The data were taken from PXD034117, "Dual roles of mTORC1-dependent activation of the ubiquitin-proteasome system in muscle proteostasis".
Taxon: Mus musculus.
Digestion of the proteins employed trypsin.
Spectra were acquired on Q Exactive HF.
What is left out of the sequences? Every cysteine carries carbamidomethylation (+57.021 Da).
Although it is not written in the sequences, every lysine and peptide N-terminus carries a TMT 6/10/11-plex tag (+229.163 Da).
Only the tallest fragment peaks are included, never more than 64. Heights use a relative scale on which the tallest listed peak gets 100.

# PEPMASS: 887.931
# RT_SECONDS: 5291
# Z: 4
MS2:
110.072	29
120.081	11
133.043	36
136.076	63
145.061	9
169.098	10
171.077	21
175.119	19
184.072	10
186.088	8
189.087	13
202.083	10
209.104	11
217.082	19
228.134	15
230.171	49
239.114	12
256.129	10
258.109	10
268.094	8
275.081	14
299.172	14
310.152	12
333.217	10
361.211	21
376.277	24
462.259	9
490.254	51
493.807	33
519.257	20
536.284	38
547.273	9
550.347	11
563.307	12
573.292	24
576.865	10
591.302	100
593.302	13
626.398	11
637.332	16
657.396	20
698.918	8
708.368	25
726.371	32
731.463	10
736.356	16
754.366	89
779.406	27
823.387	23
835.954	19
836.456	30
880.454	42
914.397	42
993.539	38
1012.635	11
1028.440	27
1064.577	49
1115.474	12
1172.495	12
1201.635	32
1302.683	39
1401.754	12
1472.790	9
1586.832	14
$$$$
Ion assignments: 175.12 = y1 +R, 536.28 = y4 +PYT, 637.33 = y5 +T, 708.37 = y6 +A, 779.41 = y7 +A, 880.45 = y8 +T, 993.54 = y9 +L, 1064.58 = y10 +A, 1201.64 = y11 +H, 1302.68 = y12 +T, 1401.75 = y13 +V, 1472.79 = y14 +A, 1586.83 = y15 +N, 361.21 = b1 +M, 490.25 = b2 +E, 591.30 = b3 +T, 754.37 = b4 +Y, 914.40 = b5 +C, 1028.44 = b6 +N, 1115.47 = b7 +S, 1172.50 = b8 +G, 519.26 = y4-NH3, 573.29 = b3-H2O, 736.36 = b4-H2O, 333.22 = a1, 462.26 = a2, 563.31 = a3, 726.37 = a4, 145.06 = internal-SG, 171.08 = internal-ST-H2O, 184.07 = internal-NS-H2O, 186.09 = internal-NA, 189.09 = internal-ST, 202.08 = internal-NS, 209.10 = internal-HA, 217.08 = internal-TD, 228.13 = internal-IN, 239.11 = internal-TH, 275.08 = internal-CN, 299.17 = internal-INA, 310.15 = internal-THA, 110.07 = immonium H, 133.04 = immonium C(cam), 136.08 = immonium Y, 230.17 = whole tag
Putative IDs: {"METYCNSGSTDTSSVINAVTHALTAATPYTR": 0.99}
Calculated monoisotopic mass: 3547.6762 Da | Bonds covered: 21 of 30 | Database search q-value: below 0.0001 | Observed mass: 3547.695 Da | Order not shown by the fragments: S9-I16, P28-T30